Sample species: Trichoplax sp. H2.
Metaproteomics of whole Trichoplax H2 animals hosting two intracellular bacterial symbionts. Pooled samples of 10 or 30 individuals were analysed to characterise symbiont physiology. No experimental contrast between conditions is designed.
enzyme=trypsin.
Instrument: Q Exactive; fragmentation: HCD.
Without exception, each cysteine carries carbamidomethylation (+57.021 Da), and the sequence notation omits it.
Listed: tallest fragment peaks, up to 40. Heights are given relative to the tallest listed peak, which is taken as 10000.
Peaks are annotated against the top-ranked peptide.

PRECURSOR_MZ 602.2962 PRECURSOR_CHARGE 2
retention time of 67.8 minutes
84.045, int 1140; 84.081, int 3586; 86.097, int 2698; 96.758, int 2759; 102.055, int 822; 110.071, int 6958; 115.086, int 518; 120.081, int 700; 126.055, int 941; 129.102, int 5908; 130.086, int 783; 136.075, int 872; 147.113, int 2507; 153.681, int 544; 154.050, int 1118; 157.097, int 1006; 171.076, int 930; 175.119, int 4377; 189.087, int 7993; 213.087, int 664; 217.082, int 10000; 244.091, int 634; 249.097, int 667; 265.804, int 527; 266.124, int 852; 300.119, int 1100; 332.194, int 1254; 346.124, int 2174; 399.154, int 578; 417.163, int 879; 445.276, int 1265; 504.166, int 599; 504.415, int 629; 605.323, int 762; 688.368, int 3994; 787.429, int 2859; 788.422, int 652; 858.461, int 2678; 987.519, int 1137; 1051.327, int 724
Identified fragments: 147.113 y1, 332.194 y3, 445.276 y4, 688.368 y6, 787.429 y7, 858.461 y8, 987.519 y9, 217.082 b2, 346.124 b3, 417.163 b4, 129.102 y1-H2O, 130.086 y1-NH3, 399.154 b4-H2O, 189.087 a2, 244.091 int. NE, 84.045 imm E-H2O, 84.081 imm K-NH3, 86.097 imm L/I, 102.055 imm E
Proposed peptide: SEEAVNELNAK, very high, 99%
Mods: none
Molecular formula: C49H82N14O21
Monoisotopic mass: 1202.5779 Da
Precursor mass error: -0.0 ppm
Explained intensity: 65%
Bond coverage: 7 of 10
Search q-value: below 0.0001